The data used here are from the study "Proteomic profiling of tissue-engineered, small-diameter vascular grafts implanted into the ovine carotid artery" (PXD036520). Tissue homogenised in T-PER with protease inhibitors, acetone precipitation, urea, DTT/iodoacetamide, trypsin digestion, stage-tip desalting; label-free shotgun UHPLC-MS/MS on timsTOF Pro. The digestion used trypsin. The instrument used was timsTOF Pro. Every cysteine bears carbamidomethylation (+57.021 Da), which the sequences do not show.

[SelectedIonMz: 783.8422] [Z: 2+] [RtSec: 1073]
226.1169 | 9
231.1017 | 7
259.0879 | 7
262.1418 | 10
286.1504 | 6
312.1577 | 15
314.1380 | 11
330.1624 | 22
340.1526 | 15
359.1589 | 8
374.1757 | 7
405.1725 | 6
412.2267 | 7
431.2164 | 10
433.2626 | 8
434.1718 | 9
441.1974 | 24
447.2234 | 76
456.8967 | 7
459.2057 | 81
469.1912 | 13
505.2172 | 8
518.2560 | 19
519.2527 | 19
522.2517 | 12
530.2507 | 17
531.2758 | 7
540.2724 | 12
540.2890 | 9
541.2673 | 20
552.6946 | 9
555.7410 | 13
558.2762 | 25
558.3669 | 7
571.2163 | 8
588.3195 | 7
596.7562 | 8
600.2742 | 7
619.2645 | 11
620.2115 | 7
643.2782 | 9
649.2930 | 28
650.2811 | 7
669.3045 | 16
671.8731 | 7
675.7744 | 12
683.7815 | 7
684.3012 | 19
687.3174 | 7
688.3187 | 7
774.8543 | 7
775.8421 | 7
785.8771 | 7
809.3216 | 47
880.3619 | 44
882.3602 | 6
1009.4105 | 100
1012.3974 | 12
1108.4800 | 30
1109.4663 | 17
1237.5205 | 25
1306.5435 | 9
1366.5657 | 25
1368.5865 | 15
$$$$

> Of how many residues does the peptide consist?
14 amino acid residues.

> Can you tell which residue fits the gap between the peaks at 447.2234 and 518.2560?
The interval measures 71.0326 and matches alanine (A), residue mass 71.0371.

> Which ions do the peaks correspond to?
{"262.1418": "y2 +DK", "447.2234": "y4 +GQ", "518.2560": "y5 +A", "649.2930": "y6 +M", "809.3216": "y7 +C", "405.1725": "y7 2+", "880.3619": "y8 +A", "1009.4105": "y9 +E", "505.2172": "y9 2+", "1108.4800": "y10 +V", "1237.5205": "y11 +E", "619.2645": "y11 2+", "1366.5657": "y12 +E", "683.7815": "y12 2+", "330.1624": "b3 +TVE", "459.2057": "b4 +E", "558.2762": "b5 +V", "687.3174": "b6 +E", "312.1577": "b3-H2O", "441.1974": "b4-H2O", "540.2724": "b5-H2O", "669.3045": "b6-H2O", "431.2164": "a4"}

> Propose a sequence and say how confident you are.
#1 TVEEVEACMAGQDK (high, 99%)

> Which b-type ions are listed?
b3, b4, b5 and b6.

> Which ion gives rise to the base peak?
That's y9 at m/z 1009.4105, in other words the last 9 residues (EACMAGQDK), charge 1+.